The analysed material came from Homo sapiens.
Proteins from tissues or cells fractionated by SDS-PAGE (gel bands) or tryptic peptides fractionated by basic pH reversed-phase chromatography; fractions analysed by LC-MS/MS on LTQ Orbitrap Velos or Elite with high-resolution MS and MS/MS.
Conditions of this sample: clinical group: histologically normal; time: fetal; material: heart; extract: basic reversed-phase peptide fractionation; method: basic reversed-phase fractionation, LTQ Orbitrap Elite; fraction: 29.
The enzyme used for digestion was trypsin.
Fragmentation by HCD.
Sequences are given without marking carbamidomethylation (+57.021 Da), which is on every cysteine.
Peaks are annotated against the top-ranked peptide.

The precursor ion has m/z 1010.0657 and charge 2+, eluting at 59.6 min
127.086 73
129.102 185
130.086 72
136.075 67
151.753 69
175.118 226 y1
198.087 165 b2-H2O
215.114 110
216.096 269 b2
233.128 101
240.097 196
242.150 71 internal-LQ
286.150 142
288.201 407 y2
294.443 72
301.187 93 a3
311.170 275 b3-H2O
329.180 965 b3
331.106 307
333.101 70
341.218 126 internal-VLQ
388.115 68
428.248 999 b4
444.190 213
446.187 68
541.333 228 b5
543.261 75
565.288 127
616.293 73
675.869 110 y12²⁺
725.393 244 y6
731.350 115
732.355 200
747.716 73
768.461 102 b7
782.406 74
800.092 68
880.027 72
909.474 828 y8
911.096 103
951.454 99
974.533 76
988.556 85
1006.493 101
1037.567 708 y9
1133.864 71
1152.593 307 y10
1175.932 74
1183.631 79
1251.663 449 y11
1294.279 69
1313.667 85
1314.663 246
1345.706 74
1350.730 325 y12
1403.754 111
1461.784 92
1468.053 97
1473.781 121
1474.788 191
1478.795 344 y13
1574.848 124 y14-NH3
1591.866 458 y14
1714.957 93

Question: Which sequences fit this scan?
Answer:
1) (carb)-ATLVLQVVDKPSPPQDLR (confidence 0.99)

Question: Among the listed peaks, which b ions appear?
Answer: b2, b3, b4, b5 and b7.

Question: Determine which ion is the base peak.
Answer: The identity of the m/z 428.248 peak is b4: the first 4 residues (ATLV), charge 1+.

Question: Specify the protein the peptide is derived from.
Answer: Myosin-binding protein C, cardiac-type (MYBPC3, Q14896), residues 1056 to 1073.

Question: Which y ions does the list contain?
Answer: y1, y2, y6, y8, y9, y10, y11, y12, y13 and y14.